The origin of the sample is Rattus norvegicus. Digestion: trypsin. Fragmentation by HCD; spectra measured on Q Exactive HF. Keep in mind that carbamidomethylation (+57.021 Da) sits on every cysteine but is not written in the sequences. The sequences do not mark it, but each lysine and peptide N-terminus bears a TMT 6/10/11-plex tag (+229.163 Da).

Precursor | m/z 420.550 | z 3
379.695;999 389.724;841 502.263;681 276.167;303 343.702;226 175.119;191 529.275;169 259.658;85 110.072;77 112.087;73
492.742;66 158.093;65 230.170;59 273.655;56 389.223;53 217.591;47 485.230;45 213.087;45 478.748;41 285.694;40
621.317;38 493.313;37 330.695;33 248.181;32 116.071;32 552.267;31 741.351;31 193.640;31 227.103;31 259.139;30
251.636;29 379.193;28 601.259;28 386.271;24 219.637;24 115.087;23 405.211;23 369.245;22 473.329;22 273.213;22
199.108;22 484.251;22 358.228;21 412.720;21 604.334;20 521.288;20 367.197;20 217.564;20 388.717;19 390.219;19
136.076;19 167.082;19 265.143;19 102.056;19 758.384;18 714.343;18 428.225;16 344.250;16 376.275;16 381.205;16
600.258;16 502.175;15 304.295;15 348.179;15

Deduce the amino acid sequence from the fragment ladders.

From precursor m/z 420.550 and charge 3+, the neutral mass comes to 1258.628 Da.

y series, reading in from the C-terminus, initial value water plus a proton (19.018):
y1 175.119: +156.101 = R
y2 276.167: +101.048 = T
y3 405.211: +129.044 = E
y4 502.263: +97.052 = P
y6 714.343: +212.080 = maybe D + P; order not shown
MH+ - last y ion: 545.29 = maybe C(+57.02) + R, after taking off the terminal +229.16; order not shown

b-ion ladder, read starting at the N-terminus, from a single proton (1.007):
b1 386.271: +385.264 = R with the terminal +229.16
b? 758.384: +372.113 = unidentified residues

The complement of y 714.343 lies 160.03 from b 386.271: C(+57.02)

Putting the steps together: RC<gap 212.080>PETR. This is not a full sequence.

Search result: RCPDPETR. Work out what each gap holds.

212.080 = PD (calculated 212.080)
Total: 1258.629 Da calculated, 1258.628 Da from the precursor.

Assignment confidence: very strong, 99%
Fragment annotation: 379.70 (b4^2) | 502.26 (y4) | 276.17 (y2) | 175.12 (y1) | 529.28 (b2-NH3) | 112.09 (Imm-R-NH3) | 492.74 (b6^2) | 158.09 (y1-NH3) | 230.17 (whole tag) | 273.66 (b2^2) | 213.09 (internal PD) | 741.35 (b4-NH3) | 193.64 (b1^2) | 227.10 (internal PE) | 259.14 (y2-NH3) | 251.64 (y4^2) | 386.27 (b1) | 405.21 (y3) | 199.11 (internal PE-CO) | 484.25 (y4-H2O) | 265.14 (b2-NH3^2) | 102.06 (Imm-E) | 758.38 (b4) | 714.34 (y6) | 428.23 (b5^2) | 600.26 (y5-NH3)